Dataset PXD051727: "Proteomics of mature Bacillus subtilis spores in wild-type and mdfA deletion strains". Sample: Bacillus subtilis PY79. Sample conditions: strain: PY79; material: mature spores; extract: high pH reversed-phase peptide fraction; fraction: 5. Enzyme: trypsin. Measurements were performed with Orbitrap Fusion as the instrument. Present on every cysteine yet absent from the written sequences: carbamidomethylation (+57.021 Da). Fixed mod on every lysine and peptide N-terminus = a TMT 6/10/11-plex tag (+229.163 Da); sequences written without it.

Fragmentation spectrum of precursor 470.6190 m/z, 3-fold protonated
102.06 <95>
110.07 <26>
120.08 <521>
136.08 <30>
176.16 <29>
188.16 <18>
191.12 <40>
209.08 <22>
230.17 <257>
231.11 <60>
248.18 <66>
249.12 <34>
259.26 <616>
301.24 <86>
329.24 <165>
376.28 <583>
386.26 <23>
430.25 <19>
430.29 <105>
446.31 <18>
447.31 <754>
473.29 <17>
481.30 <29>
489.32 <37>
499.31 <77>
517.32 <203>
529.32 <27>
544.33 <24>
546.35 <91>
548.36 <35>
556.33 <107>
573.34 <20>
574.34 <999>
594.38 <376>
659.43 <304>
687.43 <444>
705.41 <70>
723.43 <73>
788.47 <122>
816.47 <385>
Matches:
* VTSGLEFAK, probability 99%
Error: +1.4 ppm; Share of listed intensity explained: 84%; Backbone bonds with an ion: 8 of 8; Protein match: Peptidyl-prolyl cis-trans isomerase B (ppiB, P35137); Order taken from the database: none
Fragment annotation:
102.06  Imm-E
120.08  Imm-F
230.17  whole tag
301.24  a1
329.24  b1
376.28  y1
430.29  b2
447.31  y2
489.32  a3
499.31  b3-H2O
517.32  b3
546.35  a4
556.33  b4-H2O
574.34  b4
594.38  y3
659.43  a5
687.43  b5
705.41  y4-H2O
723.43  y4
788.47  a6
816.47  b6